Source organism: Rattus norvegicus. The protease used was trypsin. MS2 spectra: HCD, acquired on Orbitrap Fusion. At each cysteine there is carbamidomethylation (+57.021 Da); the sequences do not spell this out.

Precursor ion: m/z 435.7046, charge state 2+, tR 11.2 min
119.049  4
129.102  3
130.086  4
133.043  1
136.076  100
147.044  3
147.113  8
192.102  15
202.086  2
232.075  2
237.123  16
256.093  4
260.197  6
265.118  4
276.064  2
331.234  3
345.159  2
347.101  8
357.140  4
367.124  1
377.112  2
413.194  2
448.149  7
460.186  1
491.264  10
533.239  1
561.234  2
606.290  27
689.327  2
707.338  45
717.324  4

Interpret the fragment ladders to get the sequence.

For the precursor at m/z 435.7046 in charge state 2+, the neutral mass is 869.395 Da.

y-ion series, C-terminus onward, starting at 19.018 (water plus a proton):
y1 147.113: +128.095 = K
y2 260.197: +113.084 = L/I
y3 331.234: +71.037 = A
y4 491.264: +160.030 = C(+57.02)
y5 606.290: +115.026 = D
y6 707.338: +101.048 = T
What is left from the last y ion to MH+: 163.06 = Y

The peptide assignment is YTDCAIK, for which the calculated mass is 869.395 Da. The steps do not tell L from I, so the letters chosen there are not shown by the ladders.

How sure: 99%
What each peak is: 129.102 [y1-H2O], 130.086 [y1-NH3], 133.043 [Imm-C(cam)], 136.076 [Imm-Y], 147.113 [y1], 232.075 [internal CA], 237.123 [a2], 260.197 [y2], 265.118 [b2], 276.064 [internal DC], 331.234 [y3], 345.159 [internal CAI], 347.101 [internal DCA], 377.112 [internal TDC], 448.149 [internal TDCA], 460.186 [internal DCAI], 491.264 [y4], 606.290 [y5], 689.327 [y6-H2O], 707.338 [y6]